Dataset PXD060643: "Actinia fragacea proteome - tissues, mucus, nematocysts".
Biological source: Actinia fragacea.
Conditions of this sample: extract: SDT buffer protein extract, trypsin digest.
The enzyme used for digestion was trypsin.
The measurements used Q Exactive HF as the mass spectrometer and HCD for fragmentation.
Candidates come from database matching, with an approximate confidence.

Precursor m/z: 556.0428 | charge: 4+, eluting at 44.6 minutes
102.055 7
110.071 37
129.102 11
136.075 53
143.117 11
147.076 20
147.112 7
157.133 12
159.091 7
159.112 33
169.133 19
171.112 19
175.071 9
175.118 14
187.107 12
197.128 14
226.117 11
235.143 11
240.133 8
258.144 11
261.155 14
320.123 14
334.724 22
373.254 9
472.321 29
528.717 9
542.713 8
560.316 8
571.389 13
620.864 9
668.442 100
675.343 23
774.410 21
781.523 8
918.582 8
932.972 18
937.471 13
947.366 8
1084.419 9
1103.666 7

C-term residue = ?
Arginine (R)

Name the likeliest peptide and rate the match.
LGSVSDYC[+57.0215]VHNAHIPVVVVR
Confidence in the match: 0.99
Competing matches: none in contention

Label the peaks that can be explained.
175.118 = y1 | 373.254 = y3 | 472.321 = y4 | 571.389 = y5 | 668.442 = y6 | 334.724 = y6^2 | 781.523 = y7 | 918.582 = y8 | 1103.666 = y10 | 620.864 = y11^2 | 932.972 = y16^2 | 171.112 = b2 | 258.144 = b3 | 240.133 = b3-18 | 143.117 = a2 | 159.112 = int(SV-28) | 169.133 = int(PV-28) | 187.107 = int(SV) | 197.128 = int(PV) | 110.071 = imm H | 136.075 = imm Y

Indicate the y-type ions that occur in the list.
y1, y3, y4, y5, y6, y7, y8, y10, y11 and y16.

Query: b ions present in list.
b2 and b3.

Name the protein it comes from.
Uncharacterized protein LOC116304096 (LOC116304096, A0A6P8IR66, Actinia tenebrosa), residues 134 to 153.